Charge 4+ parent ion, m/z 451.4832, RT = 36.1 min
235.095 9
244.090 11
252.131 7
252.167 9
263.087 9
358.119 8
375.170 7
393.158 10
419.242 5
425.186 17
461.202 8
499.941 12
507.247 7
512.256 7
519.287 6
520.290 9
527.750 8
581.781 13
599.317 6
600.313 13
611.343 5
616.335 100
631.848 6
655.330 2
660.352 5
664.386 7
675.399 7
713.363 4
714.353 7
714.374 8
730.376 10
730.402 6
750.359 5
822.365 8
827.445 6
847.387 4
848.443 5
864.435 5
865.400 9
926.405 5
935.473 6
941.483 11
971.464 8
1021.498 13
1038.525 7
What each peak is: y4+ (519.287) | y5+ (616.335) | y6+ (730.376) | y7+ (827.445) | y8+ (941.483) | y9+ (1038.525) | b2+ (263.087) | y5-NH3+ (599.317) | y6-NH3+ (713.363) | y9-NH3+ (1021.498) | y11-NH3++ (631.848) | a2+ (235.095) | internal MNF (393.158)
Candidate: MMNFIKPNPNPSEKR (prob. 99%)
Modifications: none | Molecular formula: C78H127N23O22S2 | Explained intensity: 45% | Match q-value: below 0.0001 | Protein's organism: Flavobacterium johnsoniae | Precursor neutral mass: 1801.904 Da | Stretches of unproven order: N3-K6, S12-R15

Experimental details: This sample is of Flavobacterium johnsoniae origin. Experimental condition: medium: CYE medium. The sample was digested using trypsin. Note that the instrument was timsTOF Pro.